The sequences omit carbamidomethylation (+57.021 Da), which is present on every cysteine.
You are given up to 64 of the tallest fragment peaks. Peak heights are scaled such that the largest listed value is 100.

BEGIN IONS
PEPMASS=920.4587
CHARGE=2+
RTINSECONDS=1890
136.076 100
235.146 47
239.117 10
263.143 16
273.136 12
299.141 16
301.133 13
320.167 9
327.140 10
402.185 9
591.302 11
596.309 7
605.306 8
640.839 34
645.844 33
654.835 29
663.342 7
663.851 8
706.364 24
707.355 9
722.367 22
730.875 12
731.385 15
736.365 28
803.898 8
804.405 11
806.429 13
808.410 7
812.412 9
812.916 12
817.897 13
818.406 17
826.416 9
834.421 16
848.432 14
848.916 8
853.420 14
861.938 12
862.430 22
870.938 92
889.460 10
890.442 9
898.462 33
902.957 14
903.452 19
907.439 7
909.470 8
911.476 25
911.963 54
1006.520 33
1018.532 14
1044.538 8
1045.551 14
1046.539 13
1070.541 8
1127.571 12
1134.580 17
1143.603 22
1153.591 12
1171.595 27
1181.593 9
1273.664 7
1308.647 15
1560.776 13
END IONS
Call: VYGTERQPRTHYYAV - confident, 99%
Mods: none | Precursor error: -1.9 ppm | Intensity explained: 67% | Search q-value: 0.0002 | Protein match: Lactotransferrin (LTF, P02788) | Residues: 100-114
Fragment matches:
| m/z | ion |
|---|---|
| 909.470 | y7 |
| 1006.520 | y8 |
| 1134.580 | y9 |
| 645.844 | y10++ |
| 870.938 | y14++ |
| 263.143 | b2 |
| 320.167 | b3 |
| 706.364 | b6 |
| 834.421 | b7 |
| 663.342 | b11++ |
| 826.416 | b13++ |
| 861.938 | b14++ |
| 1273.664 | y10-NH3 |
| 1560.776 | y13-NH3 |
| 862.430 | y14-NH3++ |
| 1070.541 | b9-NH3 |
| 1171.595 | b10-NH3 |
| 1308.647 | b11-NH3 |
| 654.835 | b11-NH3++ |
| 736.365 | b12-NH3++ |
| 817.897 | b13-NH3++ |
| 853.420 | b14-NH3++ |
| 235.146 | a2 |
| 806.429 | a7 |
| 911.476 | prec-H2O++ |
| 911.963 | prec-NH3++ |
| 239.117 | int(TH) |
| 273.136 | int(HY-CO) |
| 299.141 | int(YY-CO) |
| 301.133 | int(HY) |
| 327.140 | int(YY) |
| 402.185 | int(THY) |
| 818.406 | int(PRTHYY) |
| 136.076 | immonium Y |

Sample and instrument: Organism(s): Homo sapiens. The sample: material: tear fluid; extract: endogenous peptides (10 kDa filtrate). Peptides analyzed as is, no protease digest. MS/MS on Orbitrap Eclipse, fragmentation by HCD.